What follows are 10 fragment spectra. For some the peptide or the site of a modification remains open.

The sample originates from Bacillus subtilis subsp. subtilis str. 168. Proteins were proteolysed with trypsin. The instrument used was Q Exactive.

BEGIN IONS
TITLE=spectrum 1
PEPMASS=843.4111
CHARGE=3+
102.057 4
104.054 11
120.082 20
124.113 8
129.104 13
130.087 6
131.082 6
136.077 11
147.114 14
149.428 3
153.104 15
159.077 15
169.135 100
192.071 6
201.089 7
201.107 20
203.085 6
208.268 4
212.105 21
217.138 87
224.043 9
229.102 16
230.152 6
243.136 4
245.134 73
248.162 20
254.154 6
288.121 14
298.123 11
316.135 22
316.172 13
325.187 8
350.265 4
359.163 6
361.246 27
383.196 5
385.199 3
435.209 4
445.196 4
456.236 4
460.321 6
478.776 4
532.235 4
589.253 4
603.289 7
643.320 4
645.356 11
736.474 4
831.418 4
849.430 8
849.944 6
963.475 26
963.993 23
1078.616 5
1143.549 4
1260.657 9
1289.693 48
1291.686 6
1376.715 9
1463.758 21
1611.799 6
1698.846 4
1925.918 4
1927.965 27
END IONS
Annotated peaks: y1+ (147.114) | y2+ (248.162) | y3+ (361.246) | y4+ (460.321) | y6+ (736.474) | y11+ (1289.693) | y11++ (645.356) | y12+ (1376.715) | y13+ (1463.758) | y15++ (849.430) | y17+ (1925.918) | y17++ (963.475) | b2+ (245.134) | b3+ (316.172) | b6+ (603.289) | y1-H2O+ (129.104) | y1-NH3+ (130.087) | y2-H2O+ (230.152) | b5-H2O+ (456.236) | a2+ (217.138) | internal-AS-CO (131.082) | internal-AS (159.077) | internal-AE (201.089) | internal-PM-CO (201.107) | internal-MA (203.085) | internal-PM (229.102) | internal-SAE (288.121) | internal-PMS-H2O (298.123) | internal-PMS (316.135) | immonium E (102.057) | immonium M (104.054) | immonium F (120.082) | immonium Y (136.077)
Hits:
1. LMASAEPMSFSSPDFGHYLVLTK | 0.99

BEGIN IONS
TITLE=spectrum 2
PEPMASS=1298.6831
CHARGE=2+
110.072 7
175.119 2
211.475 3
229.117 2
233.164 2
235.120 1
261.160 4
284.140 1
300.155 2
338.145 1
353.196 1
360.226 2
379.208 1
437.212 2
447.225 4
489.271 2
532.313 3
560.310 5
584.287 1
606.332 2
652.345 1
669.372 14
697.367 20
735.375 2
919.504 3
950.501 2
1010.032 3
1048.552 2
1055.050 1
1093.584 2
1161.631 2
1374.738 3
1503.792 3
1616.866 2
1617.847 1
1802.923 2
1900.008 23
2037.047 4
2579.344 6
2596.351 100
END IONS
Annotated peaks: y1+ (175.119) | y3+ (379.208) | y5+ (606.332) | y6+ (735.375) | y8+ (919.504) | y9+ (1048.552) | y10+ (1161.631) | y12+ (1374.738) | y13+ (1503.792) | y14+ (1616.866) | y15+ (1802.923) | y16+ (1900.008) | y16++ (950.501) | y17+ (2037.047) | b2+ (261.160) | b3+ (360.226) | b4+ (489.271) | b5+ (560.310) | b6+ (697.367) | b9+ (1093.584) | y17-H2O++ (1010.032) | a2+ (233.164) | a5+ (532.313) | a6+ (669.372) | prec+ (2596.351) | internal-VE (229.117) | internal-HP (235.120) | internal-PW (284.140) | internal-VEA (300.155) | internal-EAH (338.145) | internal-VEAH (437.212) | internal-FVEA (447.225) | immonium H (110.072)
Hits:
1. IFVEAHPWIENVLEAIENLGFR | 0.99

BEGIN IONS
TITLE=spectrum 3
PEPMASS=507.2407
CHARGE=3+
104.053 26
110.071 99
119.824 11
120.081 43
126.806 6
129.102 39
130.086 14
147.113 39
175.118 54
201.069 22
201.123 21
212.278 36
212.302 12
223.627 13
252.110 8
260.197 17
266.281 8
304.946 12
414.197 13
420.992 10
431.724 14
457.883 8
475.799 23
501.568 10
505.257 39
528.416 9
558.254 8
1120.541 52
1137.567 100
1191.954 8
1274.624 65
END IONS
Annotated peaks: y1+ (175.118) | y3++ (223.627) | y7++ (431.724) | y8++ (505.257) | y9+ (1137.567) | y10+ (1274.624) | y9-NH3+ (1120.541) | prec-NH3+++ (501.568) | internal-SL (201.123) | internal-NH (252.110) | immonium M (104.053) | immonium H (110.071) | immonium F (120.081)
Hits:
1. MNHQFSSLERDR | 0.99

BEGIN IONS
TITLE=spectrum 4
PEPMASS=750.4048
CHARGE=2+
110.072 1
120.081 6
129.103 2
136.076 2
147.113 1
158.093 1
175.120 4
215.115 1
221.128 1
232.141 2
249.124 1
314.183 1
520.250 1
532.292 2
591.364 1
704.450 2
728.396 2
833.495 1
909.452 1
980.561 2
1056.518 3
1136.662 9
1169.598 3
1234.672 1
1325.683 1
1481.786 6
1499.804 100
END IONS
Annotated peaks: y1+ (175.120) | y2+ (232.141) | y5+ (591.364) | y6+ (704.450) | y7+ (833.495) | y8+ (980.561) | y9+ (1136.662) | b2+ (249.124) | b4+ (520.250) | b7+ (909.452) | b8+ (1056.518) | b9+ (1169.598) | b11+ (1325.683) | y1-NH3+ (158.093) | y2-NH3+ (215.115) | y3-NH3+ (314.183) | y10-NH3+ (1234.672) | a2+ (221.128) | prec+ (1499.804) | immonium F (120.081)
Hits:
1. FTDRFELFIVGR | 0.99

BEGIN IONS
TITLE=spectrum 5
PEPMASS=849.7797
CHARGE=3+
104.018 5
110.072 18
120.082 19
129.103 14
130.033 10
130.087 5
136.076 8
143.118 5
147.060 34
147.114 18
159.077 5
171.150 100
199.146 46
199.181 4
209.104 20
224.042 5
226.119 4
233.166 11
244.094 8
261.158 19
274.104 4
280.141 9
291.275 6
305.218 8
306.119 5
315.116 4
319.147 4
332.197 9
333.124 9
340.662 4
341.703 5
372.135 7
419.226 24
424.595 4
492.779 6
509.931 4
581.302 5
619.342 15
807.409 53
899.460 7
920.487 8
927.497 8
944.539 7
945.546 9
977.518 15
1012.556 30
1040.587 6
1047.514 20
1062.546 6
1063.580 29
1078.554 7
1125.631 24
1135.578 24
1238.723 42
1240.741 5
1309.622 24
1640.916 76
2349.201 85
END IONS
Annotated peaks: y1+ (147.114) | y2+ (261.158) | y3+ (332.197) | y4+ (419.226) | y6+ (619.342) | y8+ (807.409) | y9+ (920.487) | y10+ (977.518) | y11+ (1078.554) | y12+ (1135.578) | y13+ (1309.622) | y23+ (2349.201) | b2+ (199.146) | b9+ (899.460) | b10+ (1012.556) | b11+ (1125.631) | b12+ (1238.723) | y1-H2O+ (129.103) | y1-NH3+ (130.087) | a2+ (171.150) | internal-GT (159.077) | internal-SGE (274.104) | internal-C[+71.0371]GT-H2O (315.116) | internal-C[+71.0371]GT (333.124)
Hits:
1. VVSGEVDRGILIC[+71.0371]GTGIGMSISANK | 0.90

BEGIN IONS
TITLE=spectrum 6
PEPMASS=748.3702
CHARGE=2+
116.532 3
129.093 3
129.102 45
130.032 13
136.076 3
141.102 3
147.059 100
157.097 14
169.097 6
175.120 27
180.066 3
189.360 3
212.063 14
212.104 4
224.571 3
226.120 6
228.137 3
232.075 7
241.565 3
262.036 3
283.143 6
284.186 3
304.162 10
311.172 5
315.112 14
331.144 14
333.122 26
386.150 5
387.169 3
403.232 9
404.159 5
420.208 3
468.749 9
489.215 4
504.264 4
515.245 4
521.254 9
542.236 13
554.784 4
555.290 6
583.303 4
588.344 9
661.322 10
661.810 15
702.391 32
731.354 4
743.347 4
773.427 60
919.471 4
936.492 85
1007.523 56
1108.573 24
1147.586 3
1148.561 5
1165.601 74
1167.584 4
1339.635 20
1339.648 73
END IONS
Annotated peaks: y1+ (175.120) | y2+ (304.162) | y3+ (403.232) | y5+ (588.344) | y6+ (702.391) | y7+ (773.427) | y8+ (936.492) | y8++ (468.749) | y9+ (1007.523) | y9++ (504.264) | y10+ (1108.573) | y10++ (554.784) | y11+ (1165.601) | y11++ (583.303) | y12+ (1339.648) | b2+ (157.097) | b3+ (331.144) | b5+ (489.215) | b13++ (661.322) | y8-NH3+ (919.471) | y11-H2O+ (1147.586) | y11-NH3+ (1148.561) | y12-NH3++ (661.810) | b6-H2O+ (542.236) | a2+ (129.102) | internal-C[+71.0371]G (232.075) | internal-C[+71.0371]GT-H2O (315.112) | internal-C[+71.0371]GT (333.122) | internal-C[+71.0371]GTA (404.159) | immonium Y (136.076)
Hits:
1. GVC[+71.0371]GTAYANGKVER | 0.90

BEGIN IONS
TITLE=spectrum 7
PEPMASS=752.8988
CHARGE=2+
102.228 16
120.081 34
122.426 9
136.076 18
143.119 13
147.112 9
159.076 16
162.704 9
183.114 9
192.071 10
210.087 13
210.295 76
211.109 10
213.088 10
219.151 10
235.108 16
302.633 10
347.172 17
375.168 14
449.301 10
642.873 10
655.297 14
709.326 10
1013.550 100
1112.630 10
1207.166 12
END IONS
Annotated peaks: y1+ (147.112) | y9+ (1013.550) | y10+ (1112.630) | b2+ (159.076) | b4-H2O+ (375.168) | internal-PDIEAE (655.297) | immonium F (120.081)
Hits:
1. ASSFVPDIEAEVIK | 0.90

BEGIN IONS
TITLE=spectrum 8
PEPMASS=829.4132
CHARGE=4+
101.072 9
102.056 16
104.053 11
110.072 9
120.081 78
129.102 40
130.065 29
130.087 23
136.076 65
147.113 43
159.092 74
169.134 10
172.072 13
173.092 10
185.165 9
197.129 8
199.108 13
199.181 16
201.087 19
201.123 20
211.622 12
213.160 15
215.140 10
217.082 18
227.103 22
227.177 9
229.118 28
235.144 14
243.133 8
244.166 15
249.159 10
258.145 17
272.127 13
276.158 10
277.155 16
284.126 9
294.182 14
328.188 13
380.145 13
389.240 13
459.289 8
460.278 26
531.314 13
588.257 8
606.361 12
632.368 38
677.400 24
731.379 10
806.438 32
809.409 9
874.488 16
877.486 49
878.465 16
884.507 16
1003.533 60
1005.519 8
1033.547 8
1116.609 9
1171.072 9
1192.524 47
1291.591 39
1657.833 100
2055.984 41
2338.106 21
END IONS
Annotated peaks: y1+ (147.113) | y4+ (459.289) | y5+ (606.361) | y6+ (677.400) | y7+ (806.438) | y8+ (877.486) | b2+ (217.082) | b3+ (380.145) | b17+ (2055.984) | y1-H2O+ (129.102) | y1-NH3+ (130.087) | prec++ (1657.833) | internal-PEG (284.126) | immonium Q (101.072) | immonium E (102.056) | immonium M (104.053) | immonium H (110.072) | immonium F (120.081) | immonium Y (136.076)
Hits:
1. TDYIDM[Oxidation]LLIHRPDPLMDPEGVAEAFQALK | 0.65
2. TDYIDMLLIHRPDPLM[Oxidation]DPEGVAEAFQALK | 0.25

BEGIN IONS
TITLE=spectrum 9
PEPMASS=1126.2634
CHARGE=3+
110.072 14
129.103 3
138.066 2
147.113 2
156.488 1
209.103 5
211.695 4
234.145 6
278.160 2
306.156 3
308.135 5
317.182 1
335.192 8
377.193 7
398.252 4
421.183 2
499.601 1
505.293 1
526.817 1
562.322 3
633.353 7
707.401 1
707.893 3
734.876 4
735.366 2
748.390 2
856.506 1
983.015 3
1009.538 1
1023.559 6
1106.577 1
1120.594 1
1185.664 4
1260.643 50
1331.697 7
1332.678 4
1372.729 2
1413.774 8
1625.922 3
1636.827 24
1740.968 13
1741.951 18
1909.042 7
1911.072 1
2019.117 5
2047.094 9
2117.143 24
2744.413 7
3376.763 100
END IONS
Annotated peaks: y1+ (147.113) | y2+ (234.145) | y3+ (335.192) | y5+ (505.293) | y6+ (562.322) | y7+ (633.353) | y7++ (317.182) | y8+ (748.390) | y12+ (1106.577) | y14+ (1260.643) | y15+ (1331.697) | y16++ (734.876) | y18+ (1636.827) | b4+ (398.252) | b8+ (856.506) | b11+ (1185.664) | b13+ (1413.774) | b13++ (707.401) | b15+ (1625.922) | b16+ (1740.968) | b18+ (1909.042) | b19++ (1023.559) | b20+ (2117.143) | b27+ (2744.413) | b27++ (1372.729) | y1-H2O+ (129.103) | b10-H2O++ (526.817) | prec-NH3+++ (1120.594) | prec+ (3376.763) | internal-AH (209.103) | internal-PAH (306.156) | internal-PAHA (377.193) | internal-DPAH (421.183) | immonium H (110.072)
Hits:
1. LAGRPVYVTIDIDVLDPAHAPGTGTVDAGGITSK | 0.99

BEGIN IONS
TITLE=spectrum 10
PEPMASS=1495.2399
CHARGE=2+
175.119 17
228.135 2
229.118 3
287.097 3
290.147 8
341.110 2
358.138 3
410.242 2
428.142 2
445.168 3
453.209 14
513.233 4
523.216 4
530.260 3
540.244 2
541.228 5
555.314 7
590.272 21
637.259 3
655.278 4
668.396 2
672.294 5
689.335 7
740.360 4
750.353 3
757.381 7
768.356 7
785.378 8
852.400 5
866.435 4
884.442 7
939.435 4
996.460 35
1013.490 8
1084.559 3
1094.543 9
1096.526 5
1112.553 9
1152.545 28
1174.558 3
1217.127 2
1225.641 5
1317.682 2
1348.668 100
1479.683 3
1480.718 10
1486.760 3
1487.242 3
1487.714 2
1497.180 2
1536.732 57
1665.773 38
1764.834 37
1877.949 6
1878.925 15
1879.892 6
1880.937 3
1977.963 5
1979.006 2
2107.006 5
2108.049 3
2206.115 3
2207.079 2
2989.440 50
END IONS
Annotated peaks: y1+ (175.119) | y2+ (290.147) | y3+ (453.209) | y4+ (590.272) | y5+ (689.335) | y6+ (852.400) | y7+ (939.435) | y8+ (996.460) | y10+ (1152.545) | y12+ (1348.668) | y14+ (1536.732) | y15+ (1665.773) | y16+ (1764.834) | y17+ (1877.949) | b4+ (358.138) | b5+ (445.168) | b8+ (672.294) | b9+ (785.378) | b10+ (884.442) | b11+ (1013.490) | b12+ (1112.553) | b13+ (1225.641) | b4-NH3+ (341.110) | b5-NH3+ (428.142) | b6-H2O+ (540.244) | b6-NH3+ (541.228) | b8-NH3+ (655.278) | b9-NH3+ (768.356) | b10-H2O+ (866.435) | b12-H2O+ (1094.543) | a9+ (757.381) | a12+ (1084.559) | internal-IGG (228.135) | internal-VE (229.118) | internal-NGD (287.097) | internal-PVGVG (410.242)
Hits:
1. ANGDSIGGIVEVIVEGMPVGVGSYVHYDR | 0.99